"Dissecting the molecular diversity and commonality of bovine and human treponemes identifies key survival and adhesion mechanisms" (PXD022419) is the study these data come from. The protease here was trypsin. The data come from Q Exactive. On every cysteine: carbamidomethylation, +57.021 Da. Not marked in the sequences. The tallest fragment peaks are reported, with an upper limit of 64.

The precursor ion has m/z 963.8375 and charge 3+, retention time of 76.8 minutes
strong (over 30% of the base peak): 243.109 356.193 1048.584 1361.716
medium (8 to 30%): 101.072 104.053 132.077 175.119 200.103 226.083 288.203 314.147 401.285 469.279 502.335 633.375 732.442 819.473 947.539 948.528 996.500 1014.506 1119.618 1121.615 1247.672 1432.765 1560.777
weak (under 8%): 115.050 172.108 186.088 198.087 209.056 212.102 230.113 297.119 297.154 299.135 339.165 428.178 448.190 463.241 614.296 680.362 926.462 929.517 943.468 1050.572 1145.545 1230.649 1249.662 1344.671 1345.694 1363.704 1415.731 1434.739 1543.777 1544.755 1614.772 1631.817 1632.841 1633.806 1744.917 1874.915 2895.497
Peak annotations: 175.119 y1; 288.203 y2; 401.285 y3; 502.335 y4; 633.375 y5; 732.442 y6; 819.473 y7; 947.539 y8; 1048.584 y9; 1119.618 y10; 1247.672 y11; 1361.716 y12; 1432.765 y13; 1744.917 y16; 243.109 b2; 356.193 b3; 469.279 b4; 943.468 b9; 1014.506 b10; 1145.545 b11; 929.517 y8-18; 1230.649 y11-17; 1344.671 y12-17; 1415.731 y13-17; 1543.777 y14-17; 226.083 b2-17; 339.165 b3-17; 680.362 b6-18; 926.462 b9-17; 996.500 b10-18; 172.108 internal AQ-28; 186.088 internal AN; 200.103 internal AQ; 212.102 internal TQ-18; 230.113 internal TQ; 314.147 internal QAN; 101.072 imm. Q; 104.053 imm. M
Rank 1: NQILTQSGTAMLAQANQATQSVMTLLR 0.99
Modified residues: none; Chemical formula: C120H209N37O41S2; Calculated monoisotopic mass: 2888.4848 Da; Error: +2.0 ppm; Matched intensity: 81%; Bonds covered: 19 of 26; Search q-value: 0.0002; Source protein: Flagellin (TPE_2046, S5ZW21); Observed mass: 2888.491 Da; Order taken from the database: N1-Q2, T5-T9, L12-Q14